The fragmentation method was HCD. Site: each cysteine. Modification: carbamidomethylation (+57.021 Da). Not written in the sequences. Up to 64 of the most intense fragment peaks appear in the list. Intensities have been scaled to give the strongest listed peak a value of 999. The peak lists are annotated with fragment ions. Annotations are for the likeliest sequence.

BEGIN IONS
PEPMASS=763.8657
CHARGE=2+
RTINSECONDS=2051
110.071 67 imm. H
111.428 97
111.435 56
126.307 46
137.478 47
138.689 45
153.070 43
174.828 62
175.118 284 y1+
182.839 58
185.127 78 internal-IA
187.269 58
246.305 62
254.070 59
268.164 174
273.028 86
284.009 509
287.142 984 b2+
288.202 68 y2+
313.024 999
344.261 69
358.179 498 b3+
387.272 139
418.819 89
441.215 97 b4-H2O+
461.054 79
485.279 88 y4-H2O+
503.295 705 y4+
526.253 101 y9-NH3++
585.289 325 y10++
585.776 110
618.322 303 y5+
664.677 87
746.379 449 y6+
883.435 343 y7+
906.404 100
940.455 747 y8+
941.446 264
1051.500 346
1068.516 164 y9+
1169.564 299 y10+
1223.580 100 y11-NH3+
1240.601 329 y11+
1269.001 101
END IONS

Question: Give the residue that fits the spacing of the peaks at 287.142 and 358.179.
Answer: The gap equals 71.037 and corresponds to alanine (A), which has a residue mass of 71.037.

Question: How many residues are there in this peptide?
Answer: The peptide has 13 residues.

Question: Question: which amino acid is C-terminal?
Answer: Arginine [R].

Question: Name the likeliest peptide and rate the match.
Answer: [Acetyl]-MIATQGHQDQSIR, probability 90%

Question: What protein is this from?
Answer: ATP-dependent RNA helicase DDX19A (DDX19A, Q9NUU7), residues 246 to 258; number of other genes with the same peptide: 1.